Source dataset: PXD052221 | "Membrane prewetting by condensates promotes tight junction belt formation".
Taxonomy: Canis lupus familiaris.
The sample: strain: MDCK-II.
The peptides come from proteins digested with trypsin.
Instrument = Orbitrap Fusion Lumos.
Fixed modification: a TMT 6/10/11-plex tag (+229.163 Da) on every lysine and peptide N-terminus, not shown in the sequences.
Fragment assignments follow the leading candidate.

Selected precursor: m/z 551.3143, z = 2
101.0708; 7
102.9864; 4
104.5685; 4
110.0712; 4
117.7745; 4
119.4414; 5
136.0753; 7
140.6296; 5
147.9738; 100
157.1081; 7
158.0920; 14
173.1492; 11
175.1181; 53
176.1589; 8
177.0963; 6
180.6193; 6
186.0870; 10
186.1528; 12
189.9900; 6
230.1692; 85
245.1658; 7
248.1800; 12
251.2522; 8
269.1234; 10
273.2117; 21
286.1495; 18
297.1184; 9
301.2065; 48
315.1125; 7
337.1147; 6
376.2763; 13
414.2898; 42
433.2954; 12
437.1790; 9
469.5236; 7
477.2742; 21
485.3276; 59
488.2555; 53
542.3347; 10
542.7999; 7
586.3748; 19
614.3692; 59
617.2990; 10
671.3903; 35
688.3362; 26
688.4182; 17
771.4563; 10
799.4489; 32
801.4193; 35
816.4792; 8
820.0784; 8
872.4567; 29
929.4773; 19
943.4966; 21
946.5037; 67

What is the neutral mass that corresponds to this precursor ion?
A neutral mass of 1100.614 Da follows from (m/z − 1.00728) × 2.

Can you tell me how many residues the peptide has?
The peptide has 8 residues.

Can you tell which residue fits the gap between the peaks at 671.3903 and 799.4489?
Between the peaks lies a gap of 128.0586, matching glutamine (Q), for which the residue mass is 128.0586.

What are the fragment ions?
175.1181  y1
488.2555  y4
617.2990  y5
688.3362  y6
801.4193  y7
301.2065  b1
414.2898  b2
485.3276  b3
614.3692  b4
671.3903  b5
799.4489  b6
157.1081  y1-H2O
158.0920  y1-NH3
286.1495  y2-NH3
273.2117  a1
586.3748  a4
771.4563  a6
542.7999  precursor-NH3^2
186.0870  int(GQ)
101.0708  Q immonium
230.1692  cleaved tag

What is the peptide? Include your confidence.
ALAEGQQR
Assignment confidence: secure

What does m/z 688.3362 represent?
The m/z 688.3362 peak is y6, meaning the last 6 residues (AEGQQR), charge 1+.

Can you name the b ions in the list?
b1, b2, b3, b4, b5 and b6.

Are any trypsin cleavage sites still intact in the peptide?
None were missed.

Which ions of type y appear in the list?
y1, y4, y5, y6 and y7.